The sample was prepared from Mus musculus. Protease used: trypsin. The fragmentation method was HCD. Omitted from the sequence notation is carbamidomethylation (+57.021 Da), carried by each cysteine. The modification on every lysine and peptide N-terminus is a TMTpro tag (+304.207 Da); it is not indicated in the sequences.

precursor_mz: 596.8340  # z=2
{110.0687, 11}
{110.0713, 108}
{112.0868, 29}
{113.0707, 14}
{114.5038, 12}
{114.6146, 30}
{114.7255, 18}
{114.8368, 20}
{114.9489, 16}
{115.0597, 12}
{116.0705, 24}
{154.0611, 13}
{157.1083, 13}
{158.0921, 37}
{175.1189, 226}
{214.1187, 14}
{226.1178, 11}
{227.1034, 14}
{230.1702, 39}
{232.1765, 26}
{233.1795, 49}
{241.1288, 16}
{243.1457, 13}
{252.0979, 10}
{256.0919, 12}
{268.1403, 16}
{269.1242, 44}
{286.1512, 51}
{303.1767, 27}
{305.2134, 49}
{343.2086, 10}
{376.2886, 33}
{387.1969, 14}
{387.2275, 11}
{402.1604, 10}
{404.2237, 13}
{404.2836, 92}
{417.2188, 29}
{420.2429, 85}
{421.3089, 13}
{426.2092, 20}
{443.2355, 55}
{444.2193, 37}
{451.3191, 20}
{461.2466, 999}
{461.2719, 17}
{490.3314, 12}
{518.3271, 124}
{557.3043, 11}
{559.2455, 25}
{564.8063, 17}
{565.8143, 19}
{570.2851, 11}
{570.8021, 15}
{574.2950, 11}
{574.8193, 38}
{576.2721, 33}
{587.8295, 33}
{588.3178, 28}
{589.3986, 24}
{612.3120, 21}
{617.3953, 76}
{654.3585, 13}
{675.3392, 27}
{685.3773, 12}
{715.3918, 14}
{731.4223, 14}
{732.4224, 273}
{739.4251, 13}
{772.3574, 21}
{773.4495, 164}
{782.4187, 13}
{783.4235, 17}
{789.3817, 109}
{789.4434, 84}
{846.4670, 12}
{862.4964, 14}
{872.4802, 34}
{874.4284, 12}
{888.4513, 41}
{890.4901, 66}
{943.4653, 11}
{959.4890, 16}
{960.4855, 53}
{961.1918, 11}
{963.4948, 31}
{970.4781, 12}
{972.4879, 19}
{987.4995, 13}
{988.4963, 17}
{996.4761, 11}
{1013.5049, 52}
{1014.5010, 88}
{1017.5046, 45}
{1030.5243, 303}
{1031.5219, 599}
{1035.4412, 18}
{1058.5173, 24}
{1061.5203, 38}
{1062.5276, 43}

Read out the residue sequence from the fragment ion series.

The neutral mass calculated from the precursor m/z 596.8340 and charge 2+ is 1191.653 Da.

The y-ion series, read from the C-terminus, with a start of 19.018 (water plus a proton):
y1 175.1189: +156.1011 = R
y2 303.1767: +128.0578 = Q
y3 404.2237: +101.0470 = T
y4 461.2466: +57.0229 = G
y5 576.2721: +115.0255 = D
y6 675.3392: +99.0671 = V
y7 789.3817: +114.0425 = N
Intact peptide (MH+) less the final y ion: 403.28 = V with the terminal +304.21

The b series goes from the N-terminus, and its starting value is a proton (1.007):
b1 404.2836: +403.2763 = V with the terminal +304.21
b2 518.3271: +114.0435 = N
b3 617.3953: +99.0682 = V
b4 732.4224: +115.0271 = D
b5 789.4434: +57.0210 = G
b6 890.4901: +101.0467 = T
The whole peptide (MH+ - H2O) lies 284.16 above the last b ion, matching possibly Q + R (order not shown)

VNVDGTQR, calculated mass 1191.653 Da, is the peptide that was matched.

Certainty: 99%
Identified fragments:
imm. R-NH3: 112.09
y1-H2O+: 157.11
y1-NH3+: 158.09
y1+: 175.12
int(NV): 214.12
y2-NH3+: 286.15
y2+: 303.18
cleaved tag: 305.21
a1+: 376.29
y3-NH3+: 387.20
int(DGTQ): 402.16
y3+: 404.22
b1+: 404.28
y4-H2O+: 443.24
y4-NH3+: 444.22
y4+: 461.25
a2+: 490.33
b2+: 518.33
y5-NH3+: 559.25
y5+: 576.27
prec-H2O++: 587.83
prec-NH3++: 588.32
a3+: 589.40
b3+: 617.40
y6+: 675.34
b4-NH3+: 715.39
b4+: 732.42
y7-NH3+: 772.36
y7+: 789.38
b5+: 789.44
a6+: 862.50
b6-H2O+: 872.48
b6+: 890.49